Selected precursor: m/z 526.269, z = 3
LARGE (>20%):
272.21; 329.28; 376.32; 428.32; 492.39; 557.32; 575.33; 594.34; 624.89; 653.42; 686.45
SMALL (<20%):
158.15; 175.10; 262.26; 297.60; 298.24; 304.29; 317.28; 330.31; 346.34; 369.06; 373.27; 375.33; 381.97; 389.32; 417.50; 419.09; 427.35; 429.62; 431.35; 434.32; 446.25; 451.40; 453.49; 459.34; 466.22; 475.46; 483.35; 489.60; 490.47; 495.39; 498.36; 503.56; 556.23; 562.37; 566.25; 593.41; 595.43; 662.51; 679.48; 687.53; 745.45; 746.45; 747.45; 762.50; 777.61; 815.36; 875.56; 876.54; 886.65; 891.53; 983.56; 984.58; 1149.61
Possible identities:
- (+304.21)-AM(+15.99)APAEEEVGPR	0.99
Mods: an iTRAQ 8-plex tag on the N-terminus and oxidation on M2; Chemical formula: C59[13C]7H109N18[15N]O23S; Share of listed intensity explained: 71%; Protein: Calmodulin regulated spectrin-associated protein family, member 3 (Camsap3, A0A8I6AHT4); Location: 994-1005; Observed mass: 1575.785 Da
Assigned peaks: y1-NH3 158.15, y1 175.10, b2++ 262.26, y2 272.21, y3 329.28, b4++ 346.34, b1 376.32, b5++ 381.97, y4 428.32, b6++ 446.25, y9-H2O++ 483.35, y9++ 492.39, a2 495.39, y5 557.32, b8++ 575.33, b3 594.34, b3 13C 595.43, b9++ 624.89, b10++ 653.42, y6 686.45, y6 13C 687.53, b5 762.50, y7 815.36, b6 891.53, y9 983.56, y9 13C 984.58, b8 1149.61

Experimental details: The sample is from Rattus rattus. Recorded for this sample: material: INS-1E insulinoma cells; strain: INS-1E. Peptides were generated by digestion with trypsin. The peptide ions were fragmented by CID; the mass spectrometer was LTQ Orbitrap Velos. Fragment masses are of low resolution, good to about 0.5 m/z.